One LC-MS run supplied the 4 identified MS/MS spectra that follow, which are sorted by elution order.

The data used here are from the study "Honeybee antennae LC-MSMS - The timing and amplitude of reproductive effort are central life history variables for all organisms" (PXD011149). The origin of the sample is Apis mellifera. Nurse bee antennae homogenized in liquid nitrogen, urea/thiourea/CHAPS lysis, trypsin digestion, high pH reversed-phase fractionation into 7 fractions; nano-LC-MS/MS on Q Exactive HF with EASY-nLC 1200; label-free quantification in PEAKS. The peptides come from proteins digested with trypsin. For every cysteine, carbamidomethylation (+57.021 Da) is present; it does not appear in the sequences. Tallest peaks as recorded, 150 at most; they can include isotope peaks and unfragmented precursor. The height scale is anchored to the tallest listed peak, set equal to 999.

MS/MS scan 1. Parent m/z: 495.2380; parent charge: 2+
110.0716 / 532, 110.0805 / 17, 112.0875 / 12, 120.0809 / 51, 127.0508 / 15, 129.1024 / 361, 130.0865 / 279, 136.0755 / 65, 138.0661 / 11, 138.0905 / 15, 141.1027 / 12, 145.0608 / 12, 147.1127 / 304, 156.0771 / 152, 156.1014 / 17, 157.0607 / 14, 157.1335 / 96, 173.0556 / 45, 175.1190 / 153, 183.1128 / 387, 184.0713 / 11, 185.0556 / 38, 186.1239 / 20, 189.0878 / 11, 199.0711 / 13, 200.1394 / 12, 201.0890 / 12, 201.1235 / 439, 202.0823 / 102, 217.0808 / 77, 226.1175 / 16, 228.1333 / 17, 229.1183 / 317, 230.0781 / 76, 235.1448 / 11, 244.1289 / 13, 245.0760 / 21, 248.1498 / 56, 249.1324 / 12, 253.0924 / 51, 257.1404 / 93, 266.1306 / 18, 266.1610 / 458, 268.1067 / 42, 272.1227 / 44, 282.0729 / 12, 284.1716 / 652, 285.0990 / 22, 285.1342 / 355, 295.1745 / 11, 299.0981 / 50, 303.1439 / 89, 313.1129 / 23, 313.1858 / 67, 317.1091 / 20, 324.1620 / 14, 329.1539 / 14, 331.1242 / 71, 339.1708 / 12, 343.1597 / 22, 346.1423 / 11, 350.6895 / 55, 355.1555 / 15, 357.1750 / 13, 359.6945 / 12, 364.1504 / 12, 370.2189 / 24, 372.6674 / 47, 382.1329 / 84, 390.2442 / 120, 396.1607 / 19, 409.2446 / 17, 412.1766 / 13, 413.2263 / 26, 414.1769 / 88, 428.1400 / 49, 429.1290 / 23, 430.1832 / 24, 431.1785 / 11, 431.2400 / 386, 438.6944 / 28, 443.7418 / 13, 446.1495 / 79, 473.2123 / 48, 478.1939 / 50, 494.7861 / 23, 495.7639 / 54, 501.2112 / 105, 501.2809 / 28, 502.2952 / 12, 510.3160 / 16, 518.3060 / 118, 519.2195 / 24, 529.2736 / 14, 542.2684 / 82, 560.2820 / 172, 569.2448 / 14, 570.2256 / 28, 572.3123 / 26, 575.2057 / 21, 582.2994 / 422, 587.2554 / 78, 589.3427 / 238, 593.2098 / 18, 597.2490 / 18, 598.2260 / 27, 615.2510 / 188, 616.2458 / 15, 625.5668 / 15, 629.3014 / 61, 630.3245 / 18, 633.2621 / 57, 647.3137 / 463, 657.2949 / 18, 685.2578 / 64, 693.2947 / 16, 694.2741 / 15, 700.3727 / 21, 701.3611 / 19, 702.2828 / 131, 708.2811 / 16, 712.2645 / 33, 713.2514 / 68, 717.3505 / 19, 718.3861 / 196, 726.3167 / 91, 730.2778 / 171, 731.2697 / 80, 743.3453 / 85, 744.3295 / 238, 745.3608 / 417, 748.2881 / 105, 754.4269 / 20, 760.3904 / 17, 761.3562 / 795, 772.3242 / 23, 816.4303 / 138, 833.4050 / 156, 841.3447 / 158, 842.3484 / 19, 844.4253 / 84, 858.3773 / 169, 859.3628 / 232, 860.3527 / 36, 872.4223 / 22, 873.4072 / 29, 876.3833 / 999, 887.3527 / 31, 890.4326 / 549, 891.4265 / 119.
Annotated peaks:
147.1127 → y1 +K
284.1716 → y2 +H
431.2400 → y3 +F
560.2820 → y4 +E
647.3137 → y5 +S
324.1620 → y5++
761.3562 → y6 +N
876.3833 → y7 +D
438.6944 → y7++
229.1183 → b2 +LD
343.1597 → b3 +N
129.1024 → y1-H2O
130.0865 → y1-NH3
266.1610 → y2-H2O
413.2263 → y3-H2O
542.2684 → y4-H2O
629.3014 → y5-H2O
743.3453 → y6-H2O
744.3295 → y6-NH3
372.6674 → y6-NH3++
858.3773 → y7-H2O
859.3628 → y7-NH3
430.1832 → y7-NH3++
201.1235 → a2
184.0713 → internal-NS-H2O
189.0878 → internal-SE-CO
199.0711 → internal-SE-H2O
202.0823 → internal-NS
217.0808 → internal-SE
230.0781 → internal-DN
257.1404 → internal-FH-CO
285.1342 → internal-FH
299.0981 → internal-DNS-H2O
313.1129 → internal-NSE-H2O
317.1091 → internal-DNS
331.1242 → internal-NSE
346.1423 → internal-SEF-H2O
364.1504 → internal-SEF
414.1769 → internal-EFH
446.1495 → internal-DNSE
478.1939 → internal-NSEF
501.2112 → internal-SEFH
110.0716 → immonium H
120.0809 → immonium F
ID: LDNSEFHK (prob. 0.99)
Elemental formula: C43H64N12O15
Precursor mass error: +0.0 ppm
Protein match: Indole-3-acetaldehyde oxidase (LOC724933, A0A7M7IGD2)
Protein's organism: Apis mellifera
Apparently also in the isolation window: NVRPDYVK (2+, m/z 495.77): b3 370.2189, y3 409.2446, b5 582.2994, b6 745.3608, b7 844.4253

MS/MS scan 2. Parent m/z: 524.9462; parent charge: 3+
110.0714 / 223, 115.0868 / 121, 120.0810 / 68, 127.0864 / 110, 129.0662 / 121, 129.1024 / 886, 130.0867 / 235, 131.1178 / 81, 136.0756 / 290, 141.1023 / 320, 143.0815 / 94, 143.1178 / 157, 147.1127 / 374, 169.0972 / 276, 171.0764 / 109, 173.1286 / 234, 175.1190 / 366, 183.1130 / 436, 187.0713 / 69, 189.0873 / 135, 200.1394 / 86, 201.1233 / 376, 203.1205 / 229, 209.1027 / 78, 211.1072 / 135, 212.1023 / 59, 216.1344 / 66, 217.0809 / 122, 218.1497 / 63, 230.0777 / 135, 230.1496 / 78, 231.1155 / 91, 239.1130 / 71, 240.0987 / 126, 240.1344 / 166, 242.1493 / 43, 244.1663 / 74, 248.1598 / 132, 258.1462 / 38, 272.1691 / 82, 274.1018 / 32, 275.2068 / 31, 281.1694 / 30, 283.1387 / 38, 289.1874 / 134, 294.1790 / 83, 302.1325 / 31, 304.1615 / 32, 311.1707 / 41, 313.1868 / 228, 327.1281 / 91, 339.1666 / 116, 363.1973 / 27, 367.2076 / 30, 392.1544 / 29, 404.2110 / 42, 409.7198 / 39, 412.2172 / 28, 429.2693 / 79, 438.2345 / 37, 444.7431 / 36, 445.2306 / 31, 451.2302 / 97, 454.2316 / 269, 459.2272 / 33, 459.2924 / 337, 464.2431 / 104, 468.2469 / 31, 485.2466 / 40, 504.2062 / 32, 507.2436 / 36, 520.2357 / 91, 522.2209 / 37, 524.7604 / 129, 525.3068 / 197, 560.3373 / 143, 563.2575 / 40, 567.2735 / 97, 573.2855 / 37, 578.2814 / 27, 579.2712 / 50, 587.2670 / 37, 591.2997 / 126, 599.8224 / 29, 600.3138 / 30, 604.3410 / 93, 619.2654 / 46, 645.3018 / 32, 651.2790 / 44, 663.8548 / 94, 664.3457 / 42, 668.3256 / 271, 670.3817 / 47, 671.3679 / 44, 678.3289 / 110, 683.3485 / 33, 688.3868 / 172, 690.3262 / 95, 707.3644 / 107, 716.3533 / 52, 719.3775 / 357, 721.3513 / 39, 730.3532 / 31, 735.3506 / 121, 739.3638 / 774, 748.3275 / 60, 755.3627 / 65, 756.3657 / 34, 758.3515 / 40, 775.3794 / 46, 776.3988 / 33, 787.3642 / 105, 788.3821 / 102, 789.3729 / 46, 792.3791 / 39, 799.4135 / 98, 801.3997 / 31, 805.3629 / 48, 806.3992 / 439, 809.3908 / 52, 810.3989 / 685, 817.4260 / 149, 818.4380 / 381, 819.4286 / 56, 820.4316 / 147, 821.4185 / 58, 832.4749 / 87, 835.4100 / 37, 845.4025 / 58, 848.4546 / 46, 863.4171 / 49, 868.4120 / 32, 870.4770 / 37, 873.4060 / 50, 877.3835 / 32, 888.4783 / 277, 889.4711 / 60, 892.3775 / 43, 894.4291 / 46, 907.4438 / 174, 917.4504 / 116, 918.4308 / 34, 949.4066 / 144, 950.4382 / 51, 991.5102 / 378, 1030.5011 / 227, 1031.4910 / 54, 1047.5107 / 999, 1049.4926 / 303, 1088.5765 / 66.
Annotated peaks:
147.1127 → y1 +K
275.2068 → y2 +K
459.2924 → y4 +PS
230.1496 → y4++
560.3373 → y5 +T
688.3868 → y6 +Q
817.4260 → y7 +E
888.4783 → y8 +A
444.7431 → y8++
1088.5765 → y10 +SL
129.1024 → y1-H2O
130.0867 → y1-NH3
670.3817 → y6-H2O
671.3679 → y6-NH3
799.4135 → y7-H2O
870.4770 → y8-H2O
599.8224 → y11-H2O++
600.3138 → y11-NH3++
663.8548 → y12-H2O++
664.3457 → y12-NH3++
211.1072 → b2-H2O
339.1666 → b3-H2O
668.3256 → b6-NH3
739.3638 → b7-NH3
868.4120 → b8-NH3
201.1233 → a2
313.1868 → internal-PSK
ID: EVQQSLAEQTPSKK (prob. 0.99)
Elemental formula: C66H113N19O25
Precursor mass error: +0.8 ppm
Protein match: Transcription factor SPT20 homolog (LOC409852, A0A7M7R412)
Protein's organism: Apis mellifera

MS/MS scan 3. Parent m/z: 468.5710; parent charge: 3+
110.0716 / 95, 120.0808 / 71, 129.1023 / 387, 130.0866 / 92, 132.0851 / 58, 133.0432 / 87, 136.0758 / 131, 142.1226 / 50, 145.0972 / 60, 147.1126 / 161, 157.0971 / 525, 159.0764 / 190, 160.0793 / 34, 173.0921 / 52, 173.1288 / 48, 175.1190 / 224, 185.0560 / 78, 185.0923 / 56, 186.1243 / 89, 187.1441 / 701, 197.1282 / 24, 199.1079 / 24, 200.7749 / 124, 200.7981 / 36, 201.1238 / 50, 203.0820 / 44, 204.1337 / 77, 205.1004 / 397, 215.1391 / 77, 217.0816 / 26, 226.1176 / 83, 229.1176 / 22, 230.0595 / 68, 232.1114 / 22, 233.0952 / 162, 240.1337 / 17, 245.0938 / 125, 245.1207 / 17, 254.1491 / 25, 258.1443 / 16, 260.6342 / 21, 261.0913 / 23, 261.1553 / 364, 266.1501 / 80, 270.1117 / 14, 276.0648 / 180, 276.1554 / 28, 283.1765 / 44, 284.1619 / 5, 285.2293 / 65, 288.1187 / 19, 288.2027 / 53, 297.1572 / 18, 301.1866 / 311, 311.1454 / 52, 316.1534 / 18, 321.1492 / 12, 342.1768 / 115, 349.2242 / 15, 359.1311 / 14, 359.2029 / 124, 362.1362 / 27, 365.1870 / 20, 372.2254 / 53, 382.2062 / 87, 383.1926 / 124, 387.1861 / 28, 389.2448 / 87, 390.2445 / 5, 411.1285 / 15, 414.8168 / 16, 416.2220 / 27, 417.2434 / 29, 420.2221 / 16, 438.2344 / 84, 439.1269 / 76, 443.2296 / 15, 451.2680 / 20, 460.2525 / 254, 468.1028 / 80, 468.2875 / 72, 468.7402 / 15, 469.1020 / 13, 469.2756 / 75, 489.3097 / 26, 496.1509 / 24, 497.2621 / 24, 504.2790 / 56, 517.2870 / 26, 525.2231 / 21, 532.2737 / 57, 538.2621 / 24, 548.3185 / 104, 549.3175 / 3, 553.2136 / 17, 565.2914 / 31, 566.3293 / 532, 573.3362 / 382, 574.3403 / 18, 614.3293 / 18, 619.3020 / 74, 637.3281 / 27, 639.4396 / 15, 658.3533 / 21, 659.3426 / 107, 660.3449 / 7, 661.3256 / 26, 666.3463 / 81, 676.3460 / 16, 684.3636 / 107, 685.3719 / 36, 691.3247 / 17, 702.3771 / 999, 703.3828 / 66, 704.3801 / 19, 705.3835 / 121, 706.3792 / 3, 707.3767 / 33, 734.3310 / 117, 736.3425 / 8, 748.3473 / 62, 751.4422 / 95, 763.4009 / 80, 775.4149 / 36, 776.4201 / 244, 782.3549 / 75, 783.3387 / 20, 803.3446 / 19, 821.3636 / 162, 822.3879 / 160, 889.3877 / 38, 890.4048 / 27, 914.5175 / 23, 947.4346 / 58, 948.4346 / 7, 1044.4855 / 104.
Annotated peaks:
147.1126 → y1 +K
204.1337 → y2 +G
301.1866 → y3 +P
372.2254 → y4 +A
566.3293 → y6 +PP
751.4422 → y8 +GK
914.5175 → y9 +Y
215.1391 → b2 +TI
129.1023 → y1-H2O
130.0866 → y1-NH3
186.1243 → y2-H2O
283.1765 → y3-H2O
284.1619 → y3-NH3
197.1282 → b2-H2O
187.1441 → a2
226.1176 → internal-APG
266.1501 → internal-PPA
420.2221 → internal-PPAPG
439.1269 → internal-CDY
496.1509 → internal-CDYG
133.0432 → immonium C(cam)
136.0758 → immonium Y
ID: TICDYGKPPAPGK (prob. 0.99)
Elemental formula: C62H98N16O19S
Precursor mass error: -0.2 ppm
Protein match: Sodium/potassium-transporting ATPase subunit beta-2 (408722, A0A7M7R6N0)
Protein's organism: Apis mellifera

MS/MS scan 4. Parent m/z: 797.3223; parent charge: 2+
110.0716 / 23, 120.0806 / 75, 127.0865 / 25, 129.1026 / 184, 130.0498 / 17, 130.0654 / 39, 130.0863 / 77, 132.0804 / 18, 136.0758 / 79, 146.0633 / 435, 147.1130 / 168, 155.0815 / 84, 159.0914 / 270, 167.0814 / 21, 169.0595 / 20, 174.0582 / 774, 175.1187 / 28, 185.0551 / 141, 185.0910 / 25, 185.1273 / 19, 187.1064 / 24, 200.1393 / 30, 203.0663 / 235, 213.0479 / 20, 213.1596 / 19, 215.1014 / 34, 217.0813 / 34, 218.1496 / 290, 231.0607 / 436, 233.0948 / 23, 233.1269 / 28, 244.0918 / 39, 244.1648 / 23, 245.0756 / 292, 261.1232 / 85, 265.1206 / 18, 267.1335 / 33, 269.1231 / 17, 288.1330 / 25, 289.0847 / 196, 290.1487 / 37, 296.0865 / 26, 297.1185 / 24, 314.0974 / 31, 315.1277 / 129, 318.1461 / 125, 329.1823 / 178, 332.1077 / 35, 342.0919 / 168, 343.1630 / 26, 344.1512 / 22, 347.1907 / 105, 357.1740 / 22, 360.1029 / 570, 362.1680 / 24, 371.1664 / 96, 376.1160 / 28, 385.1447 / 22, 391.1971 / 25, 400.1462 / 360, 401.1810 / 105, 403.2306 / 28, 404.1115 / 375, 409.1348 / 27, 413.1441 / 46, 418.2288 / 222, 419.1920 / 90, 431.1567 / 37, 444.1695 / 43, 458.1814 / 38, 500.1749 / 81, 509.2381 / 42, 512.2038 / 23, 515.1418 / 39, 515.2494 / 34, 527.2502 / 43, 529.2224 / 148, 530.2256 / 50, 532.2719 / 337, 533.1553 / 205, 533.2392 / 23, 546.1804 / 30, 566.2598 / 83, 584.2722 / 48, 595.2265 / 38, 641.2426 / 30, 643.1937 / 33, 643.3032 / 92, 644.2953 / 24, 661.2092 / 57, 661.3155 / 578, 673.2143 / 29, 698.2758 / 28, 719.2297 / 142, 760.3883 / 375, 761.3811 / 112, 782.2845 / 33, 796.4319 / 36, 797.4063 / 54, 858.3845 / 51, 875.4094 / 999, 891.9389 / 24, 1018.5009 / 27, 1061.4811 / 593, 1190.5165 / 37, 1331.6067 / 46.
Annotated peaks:
147.1130 → y1 +K
218.1496 → y2 +A
347.1907 → y3 +E
418.2288 → y4 +A
532.2719 → y5 +N
661.3155 → y6 +E
760.3883 → y7 +V
875.4094 → y8 +D
1061.4811 → y9 +W
1190.5165 → y10 +E
174.0582 → b1 +(ac)-M
289.0847 → b2 +D
404.1115 → b3 +D
533.1553 → b4 +E
719.2297 → b5 +W
129.1026 → y1-H2O
130.0863 → y1-NH3
200.1393 → y2-H2O
329.1823 → y3-H2O
515.2494 → y5-NH3
643.3032 → y6-H2O
644.2953 → y6-NH3
858.3845 → y8-NH3
515.1418 → b4-H2O
146.0633 → a1
376.1160 → a3
187.1064 → internal-DV-CO
203.0663 → internal-DD-CO
215.1014 → internal-DV
217.0813 → internal-DE-CO
231.0607 → internal-DD
244.0918 → internal-EN
245.0756 → internal-DE
297.1185 → internal-ENA-H2O
315.1277 → internal-ENA
342.0919 → internal-DDE-H2O
343.1630 → internal-VEN
360.1029 → internal-DDE
401.1810 → internal-WDV
413.1441 → internal-DEW-H2O
431.1567 → internal-DEW
444.1695 → internal-ENAE
530.2256 → internal-EWDV
546.1804 → internal-DDEW
159.0914 → immonium W
ID: (ac)-MDDEWDVENAEAK (prob. 0.99)
Elemental formula: C66H96N16O28S
Precursor mass error: -0.0 ppm
Protein match: Eukaryotic translation initiation factor 3 subunit J (LOC409796, A0A7M7R9P3)
Protein's organism: Apis mellifera